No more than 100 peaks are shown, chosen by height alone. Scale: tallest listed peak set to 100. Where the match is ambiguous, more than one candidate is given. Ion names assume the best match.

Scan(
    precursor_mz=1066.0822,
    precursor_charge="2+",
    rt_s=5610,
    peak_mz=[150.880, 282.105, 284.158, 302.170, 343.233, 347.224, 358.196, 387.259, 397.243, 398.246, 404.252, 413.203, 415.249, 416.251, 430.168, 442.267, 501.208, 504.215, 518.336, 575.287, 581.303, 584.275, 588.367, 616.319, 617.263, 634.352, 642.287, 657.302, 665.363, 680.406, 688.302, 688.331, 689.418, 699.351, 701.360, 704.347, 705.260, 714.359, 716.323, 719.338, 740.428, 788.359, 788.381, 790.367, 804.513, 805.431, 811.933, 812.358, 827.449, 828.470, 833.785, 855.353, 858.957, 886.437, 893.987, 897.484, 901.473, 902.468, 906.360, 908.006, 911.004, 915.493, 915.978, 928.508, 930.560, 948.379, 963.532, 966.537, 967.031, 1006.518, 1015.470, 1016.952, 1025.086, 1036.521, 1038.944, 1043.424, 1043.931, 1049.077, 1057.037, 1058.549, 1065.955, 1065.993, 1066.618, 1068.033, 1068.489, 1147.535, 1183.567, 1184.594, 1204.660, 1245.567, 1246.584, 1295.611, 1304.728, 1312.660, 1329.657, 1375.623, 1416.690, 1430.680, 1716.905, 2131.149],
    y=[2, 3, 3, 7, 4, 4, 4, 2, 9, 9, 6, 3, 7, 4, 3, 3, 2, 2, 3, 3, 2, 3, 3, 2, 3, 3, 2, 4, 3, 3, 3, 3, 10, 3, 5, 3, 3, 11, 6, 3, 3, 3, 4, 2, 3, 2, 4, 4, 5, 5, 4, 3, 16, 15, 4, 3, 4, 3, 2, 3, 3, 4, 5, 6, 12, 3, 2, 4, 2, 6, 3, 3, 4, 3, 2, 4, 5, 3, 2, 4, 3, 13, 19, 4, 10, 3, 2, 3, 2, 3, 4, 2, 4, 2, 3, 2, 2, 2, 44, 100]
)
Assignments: y3 +LSK at 347.224; y4 +G at 404.252; y6 +AI at 588.367; y7 +T at 689.418; y9 +QI at 930.560; y12 +TSW at 1304.728; y16 at 1716.905; y16^2+ at 858.957; y17^2+ +L at 915.493; b3 +SIT at 302.170; b4 +L at 415.249; b7 +PDS at 714.359; b8 +I at 827.449; b9 +T at 928.508; b12 +SWQ at 1329.657; b3-H2O at 284.158; b4-H2O at 397.243; b12-NH3 at 1312.660; a4 at 387.259; prec at 2131.149; internal-LPDS at 413.203; b4 13C at 416.251
Peptide matches:
#1 SITLPDSITSWQITAIGLSK: 99%
Formula: C96H159N23O31 | Matched intensity: 47% | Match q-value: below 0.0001 | Neutral mass: 2130.150 Da | Order not shown by the fragments: S1-T3, P5-S7, S10-W11, A15-I16, L18-K20

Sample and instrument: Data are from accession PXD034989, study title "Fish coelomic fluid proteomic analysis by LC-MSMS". The digesting enzyme was trypsin. Mass spectrometer used: timsTOF Pro.